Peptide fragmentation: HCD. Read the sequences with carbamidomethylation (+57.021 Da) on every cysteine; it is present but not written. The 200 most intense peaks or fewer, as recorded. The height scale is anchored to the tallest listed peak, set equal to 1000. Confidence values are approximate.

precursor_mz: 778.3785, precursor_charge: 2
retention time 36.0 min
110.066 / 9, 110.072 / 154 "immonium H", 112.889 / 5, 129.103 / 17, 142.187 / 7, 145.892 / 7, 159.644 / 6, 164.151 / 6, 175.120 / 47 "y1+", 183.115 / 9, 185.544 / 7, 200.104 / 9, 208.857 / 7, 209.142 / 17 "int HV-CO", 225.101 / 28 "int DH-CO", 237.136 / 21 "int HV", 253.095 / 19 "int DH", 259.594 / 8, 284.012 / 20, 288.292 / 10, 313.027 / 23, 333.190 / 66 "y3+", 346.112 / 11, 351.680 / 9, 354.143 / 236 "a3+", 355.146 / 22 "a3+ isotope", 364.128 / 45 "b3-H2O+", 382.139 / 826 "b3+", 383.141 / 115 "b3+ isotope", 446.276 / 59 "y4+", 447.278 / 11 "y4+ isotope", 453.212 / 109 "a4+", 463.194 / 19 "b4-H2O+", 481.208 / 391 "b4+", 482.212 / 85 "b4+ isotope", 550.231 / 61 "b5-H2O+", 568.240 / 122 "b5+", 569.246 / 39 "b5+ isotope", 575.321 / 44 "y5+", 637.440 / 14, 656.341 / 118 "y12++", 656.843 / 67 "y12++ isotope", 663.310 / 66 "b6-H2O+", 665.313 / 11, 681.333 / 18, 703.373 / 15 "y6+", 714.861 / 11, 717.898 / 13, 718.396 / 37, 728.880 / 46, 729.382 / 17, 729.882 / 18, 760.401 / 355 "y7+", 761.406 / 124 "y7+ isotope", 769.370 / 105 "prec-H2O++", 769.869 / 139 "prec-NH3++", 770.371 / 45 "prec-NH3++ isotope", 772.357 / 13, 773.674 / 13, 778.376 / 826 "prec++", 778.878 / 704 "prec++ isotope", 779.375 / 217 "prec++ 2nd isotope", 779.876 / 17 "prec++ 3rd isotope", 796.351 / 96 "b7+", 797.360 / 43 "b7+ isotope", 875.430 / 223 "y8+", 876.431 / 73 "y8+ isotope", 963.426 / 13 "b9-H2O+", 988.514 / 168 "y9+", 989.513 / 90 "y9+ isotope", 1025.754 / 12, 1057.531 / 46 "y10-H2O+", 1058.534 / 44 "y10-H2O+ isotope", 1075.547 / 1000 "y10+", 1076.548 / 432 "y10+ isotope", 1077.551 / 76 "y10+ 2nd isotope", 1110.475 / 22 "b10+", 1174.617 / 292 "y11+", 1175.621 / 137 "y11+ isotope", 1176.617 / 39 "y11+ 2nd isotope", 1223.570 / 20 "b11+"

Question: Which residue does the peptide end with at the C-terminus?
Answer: R = arginine.

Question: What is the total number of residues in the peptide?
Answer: 14 residues.

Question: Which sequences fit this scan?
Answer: (+42.01)-SDHVSLDGQELGTR
Confidence: 99%